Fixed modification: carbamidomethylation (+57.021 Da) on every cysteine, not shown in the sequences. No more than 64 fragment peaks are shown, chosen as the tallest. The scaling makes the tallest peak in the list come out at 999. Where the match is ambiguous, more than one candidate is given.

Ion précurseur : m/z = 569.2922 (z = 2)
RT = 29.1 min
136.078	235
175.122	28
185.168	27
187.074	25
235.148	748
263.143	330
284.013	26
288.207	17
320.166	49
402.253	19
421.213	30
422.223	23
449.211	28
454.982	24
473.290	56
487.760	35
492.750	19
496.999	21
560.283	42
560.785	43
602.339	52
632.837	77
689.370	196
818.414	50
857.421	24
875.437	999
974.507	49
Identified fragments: y1 = 175.122, y7 = 818.414, y8 = 875.437, y9 = 974.507, y9++ = 487.760, b2 = 263.143, b3 = 320.166, b4 = 449.211, a2 = 235.148, p-H2O++ = 560.283, p-NH3++ = 560.785, internal GE = 187.074, imm Y = 136.078
First choice: YVGEGARMVR (weak, 45%)
Precursor neutral mass: 1136.570 Da

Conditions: The sample comes from Homo sapiens. The peptides come from proteins digested with trypsin. Spectra were acquired by HCD fragmentation.